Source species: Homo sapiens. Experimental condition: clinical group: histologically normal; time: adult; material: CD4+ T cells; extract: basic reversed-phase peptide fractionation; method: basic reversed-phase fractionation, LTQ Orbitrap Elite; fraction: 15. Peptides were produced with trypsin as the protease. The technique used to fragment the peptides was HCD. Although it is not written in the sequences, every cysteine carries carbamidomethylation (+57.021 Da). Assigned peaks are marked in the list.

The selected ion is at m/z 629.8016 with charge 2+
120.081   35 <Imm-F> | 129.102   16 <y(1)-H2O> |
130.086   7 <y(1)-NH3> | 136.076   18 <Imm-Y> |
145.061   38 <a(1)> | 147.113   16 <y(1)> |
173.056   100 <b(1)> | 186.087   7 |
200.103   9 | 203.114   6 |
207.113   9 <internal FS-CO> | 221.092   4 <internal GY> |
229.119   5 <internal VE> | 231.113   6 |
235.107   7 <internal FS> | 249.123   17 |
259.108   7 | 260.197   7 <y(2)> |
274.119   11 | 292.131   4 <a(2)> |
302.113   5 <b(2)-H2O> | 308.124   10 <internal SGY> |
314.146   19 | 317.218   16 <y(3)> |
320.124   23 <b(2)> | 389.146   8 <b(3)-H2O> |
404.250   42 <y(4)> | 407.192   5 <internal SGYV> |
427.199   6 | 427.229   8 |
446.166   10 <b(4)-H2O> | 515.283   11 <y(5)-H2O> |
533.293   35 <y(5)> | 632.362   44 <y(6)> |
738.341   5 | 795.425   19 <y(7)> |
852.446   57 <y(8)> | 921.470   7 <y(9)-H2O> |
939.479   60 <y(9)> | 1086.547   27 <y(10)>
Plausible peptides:
1) [Carbamyl]-EFSGYVESGLK [99%]
Calculated monoisotopic mass: 1257.5877 Da
Bond coverage: 10 of 10
Organism: Homo sapiens
Precursor neutral mass: 1257.589 Da
Stretches of unproven order: none